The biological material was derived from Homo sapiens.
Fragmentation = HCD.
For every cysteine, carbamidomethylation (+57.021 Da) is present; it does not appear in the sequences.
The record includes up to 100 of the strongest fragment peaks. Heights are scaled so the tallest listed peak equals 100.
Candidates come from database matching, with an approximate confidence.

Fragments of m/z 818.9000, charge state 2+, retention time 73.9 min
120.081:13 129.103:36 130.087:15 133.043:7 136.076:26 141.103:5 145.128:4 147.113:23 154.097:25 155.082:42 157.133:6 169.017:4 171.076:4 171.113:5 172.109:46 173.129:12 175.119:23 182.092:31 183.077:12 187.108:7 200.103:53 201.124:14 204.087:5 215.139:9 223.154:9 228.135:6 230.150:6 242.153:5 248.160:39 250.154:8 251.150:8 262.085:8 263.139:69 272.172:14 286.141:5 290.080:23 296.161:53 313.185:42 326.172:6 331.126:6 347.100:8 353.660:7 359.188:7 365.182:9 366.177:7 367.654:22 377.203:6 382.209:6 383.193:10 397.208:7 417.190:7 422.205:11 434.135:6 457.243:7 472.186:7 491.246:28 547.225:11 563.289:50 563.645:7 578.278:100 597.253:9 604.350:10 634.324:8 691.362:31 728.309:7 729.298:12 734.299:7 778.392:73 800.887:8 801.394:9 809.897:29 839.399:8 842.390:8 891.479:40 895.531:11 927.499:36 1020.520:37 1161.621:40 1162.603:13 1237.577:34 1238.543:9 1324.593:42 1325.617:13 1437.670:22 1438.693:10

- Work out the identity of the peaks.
    129.103 y1-H2O
  130.087 y1-NH3
  133.043 imm C(cam)
  147.113 y1
  172.109 a2
  173.129 LS-CO internal
  182.092 b2-H2O
  183.077 b2-NH3
  200.103 b2
  201.124 LS internal
  230.150 y2-H2O
  248.160 y2
  262.085 CE-CO internal
  290.080 CE internal
  296.161 b3-NH3
  313.185 b3
  331.126 SNE internal
  347.100 GCE internal
  377.203 y3
  382.209 b4-H2O
  383.193 b4-NH3
  434.135 SGCE internal
  457.243 b5
  491.246 y4
  578.278 y5
  691.362 y6
  728.309 b7-H2O
  778.392 y7
  809.897 precursor-H2O(2+)
  891.479 y8
  1020.520 y9
  1237.577 y11
  1324.593 y12

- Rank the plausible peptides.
  QALSGCEISISNETK
Reliability: confident

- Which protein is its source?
  Dolichyl-diphosphooligosaccharide--protein glycosyltransferase subunit 2 (RPN2, P04844), residues 95 to 109.

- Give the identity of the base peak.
  Identity of m/z 578.278: y5 - the last 5 residues (SNETK), charge 1+.